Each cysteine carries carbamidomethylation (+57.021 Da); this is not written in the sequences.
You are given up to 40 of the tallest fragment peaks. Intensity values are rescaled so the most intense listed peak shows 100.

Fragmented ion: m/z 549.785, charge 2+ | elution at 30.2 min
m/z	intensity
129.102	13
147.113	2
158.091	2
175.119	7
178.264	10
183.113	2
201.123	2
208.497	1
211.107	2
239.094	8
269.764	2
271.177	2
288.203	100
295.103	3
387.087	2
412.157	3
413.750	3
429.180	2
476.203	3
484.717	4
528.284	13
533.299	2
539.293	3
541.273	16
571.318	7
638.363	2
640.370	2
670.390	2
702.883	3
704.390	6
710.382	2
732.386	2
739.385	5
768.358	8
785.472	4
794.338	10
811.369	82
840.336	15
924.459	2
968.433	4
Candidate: [Carbamyl]-GGDRVPADLR
Est. probability: 0.60
Alternatives: [Carbamyl]-GGDRVPADIR, probability 0.25
These differ only by I and L, which have the same mass.
Fragment matches (first sequence):
y1-NH3: 158.091
y1: 175.119
y2-NH3: 271.177
y2: 288.203
b4-NH3: 412.157
y7++: 413.750
b4: 429.180
parent-NH3++: 541.273
y5: 571.318
y6: 670.390
b8-NH3: 794.338
b8: 811.369
b9: 924.459

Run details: Sample source (organism): Mus musculus. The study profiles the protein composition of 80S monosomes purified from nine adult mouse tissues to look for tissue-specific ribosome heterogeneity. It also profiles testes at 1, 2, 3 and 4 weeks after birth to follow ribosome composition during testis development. Proteolysis was carried out with trypsin. Fragment spectra were generated by HCD and measured on Orbitrap Fusion Lumos.